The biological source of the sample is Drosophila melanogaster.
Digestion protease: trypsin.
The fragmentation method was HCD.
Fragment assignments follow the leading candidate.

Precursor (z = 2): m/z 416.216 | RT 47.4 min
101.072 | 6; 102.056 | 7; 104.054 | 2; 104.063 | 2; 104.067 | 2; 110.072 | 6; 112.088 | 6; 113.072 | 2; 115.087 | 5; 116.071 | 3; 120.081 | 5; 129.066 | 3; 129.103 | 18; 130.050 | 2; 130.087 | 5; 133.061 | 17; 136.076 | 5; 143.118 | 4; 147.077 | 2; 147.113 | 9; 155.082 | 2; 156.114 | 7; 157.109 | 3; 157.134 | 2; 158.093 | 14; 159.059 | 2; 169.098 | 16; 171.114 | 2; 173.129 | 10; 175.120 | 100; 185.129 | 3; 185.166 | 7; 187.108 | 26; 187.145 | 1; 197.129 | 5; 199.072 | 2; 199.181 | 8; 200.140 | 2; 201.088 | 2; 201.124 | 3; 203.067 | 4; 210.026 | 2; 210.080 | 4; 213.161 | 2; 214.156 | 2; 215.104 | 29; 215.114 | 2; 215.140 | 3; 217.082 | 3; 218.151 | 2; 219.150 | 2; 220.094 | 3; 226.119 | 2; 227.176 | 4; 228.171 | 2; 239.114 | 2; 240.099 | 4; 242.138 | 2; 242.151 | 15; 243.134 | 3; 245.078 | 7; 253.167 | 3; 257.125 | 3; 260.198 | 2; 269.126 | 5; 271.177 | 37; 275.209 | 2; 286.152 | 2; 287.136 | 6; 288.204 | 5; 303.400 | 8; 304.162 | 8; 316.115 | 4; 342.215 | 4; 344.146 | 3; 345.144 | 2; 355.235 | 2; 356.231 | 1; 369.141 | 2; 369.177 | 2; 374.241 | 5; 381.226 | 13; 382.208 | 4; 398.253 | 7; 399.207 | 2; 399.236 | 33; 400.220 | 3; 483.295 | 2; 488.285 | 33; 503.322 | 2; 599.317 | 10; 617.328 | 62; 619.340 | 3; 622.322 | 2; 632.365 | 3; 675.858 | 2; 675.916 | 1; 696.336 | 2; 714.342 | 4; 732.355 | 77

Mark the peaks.
y1 +R 175.120, y2 +E 304.162, y4 +AI 488.285, y5 +E 617.328, y6 +D 732.355, b2 +VD 215.104, b3 +E 344.146, y1-H2O 157.109, y1-NH3 158.093, y2-H2O 286.152, y2-NH3 287.136, y3-H2O 399.236, y3-NH3 400.220, y5-H2O 599.317, y6-H2O 714.342, a2 187.108, int. AI-CO 157.134, int. AI 185.129, int. EA 201.088, int. IE-CO 215.140, int. DE-CO 217.082, int. IE 243.134, int. DE 245.078, int. DEA 316.115, Imm-E 102.056, Imm-R-NH3 112.088

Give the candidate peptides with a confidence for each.
VDEAIER (confidence 98%)

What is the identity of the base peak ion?
The annotation at m/z 175.120 is y1, which stands for the last residue (R), charge 1+.

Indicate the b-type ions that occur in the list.
b2 and b3.

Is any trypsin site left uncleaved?
Zero missed sites.

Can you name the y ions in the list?
y1, y2, y4, y5 and y6.